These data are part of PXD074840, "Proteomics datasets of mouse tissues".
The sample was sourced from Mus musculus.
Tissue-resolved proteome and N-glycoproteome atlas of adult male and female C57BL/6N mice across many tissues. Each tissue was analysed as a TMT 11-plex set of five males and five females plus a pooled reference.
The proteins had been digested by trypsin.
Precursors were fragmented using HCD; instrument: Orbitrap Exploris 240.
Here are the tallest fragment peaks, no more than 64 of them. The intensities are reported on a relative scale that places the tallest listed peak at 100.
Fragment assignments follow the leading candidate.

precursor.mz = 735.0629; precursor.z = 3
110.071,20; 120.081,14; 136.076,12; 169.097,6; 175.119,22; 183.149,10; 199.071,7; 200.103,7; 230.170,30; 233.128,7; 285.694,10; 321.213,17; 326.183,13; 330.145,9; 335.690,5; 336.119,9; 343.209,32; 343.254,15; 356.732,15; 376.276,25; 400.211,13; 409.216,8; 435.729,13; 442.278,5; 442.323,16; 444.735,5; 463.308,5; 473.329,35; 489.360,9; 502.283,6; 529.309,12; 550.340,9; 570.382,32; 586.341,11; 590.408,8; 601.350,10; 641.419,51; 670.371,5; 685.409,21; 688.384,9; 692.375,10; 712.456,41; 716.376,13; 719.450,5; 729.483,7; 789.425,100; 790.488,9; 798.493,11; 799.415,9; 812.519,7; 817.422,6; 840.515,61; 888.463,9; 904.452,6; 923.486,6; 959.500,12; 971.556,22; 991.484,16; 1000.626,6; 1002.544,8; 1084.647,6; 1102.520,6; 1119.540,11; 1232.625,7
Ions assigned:
| m/z | ion |
|---|---|
| 136.08 | Imm-Y |
| 169.10 | int. PA |
| 175.12 | y1+ |
| 200.10 | int. QA |
| 230.17 | whole tag |
| 326.18 | y3-NH3+ |
| 343.21 | y3+ |
| 343.25 | b1+ |
| 442.28 | y4+ |
| 442.32 | b2+ |
| 529.31 | y5+ |
| 570.38 | b3+ |
| 641.42 | b4+ |
| 692.38 | y6+ |
| 712.46 | b5+ |
| 789.43 | y7+ |
| 812.52 | a6+ |
| 840.52 | b6+ |
| 904.45 | y8+ |
| 971.56 | b7+ |
| 991.48 | y9+ |
| 1084.65 | b8+ |
| 1102.52 | y10-NH3+ |
| 1119.54 | y10+ |
| 1232.63 | y11+ |
Best hit: (tmt)-LVQAAQMLQSDPYSVPAR (confidence 99%)
Formula: C94[13C]4H160N25[15N]O29S; Intensity explained: 57%; Cleavages seen: 16 of 17; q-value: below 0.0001; Protein match: Vinculin (Vcl, Q64727); Species: Mus musculus; Observed mass: 2202.167 Da; Stretches of unproven order: P16-A17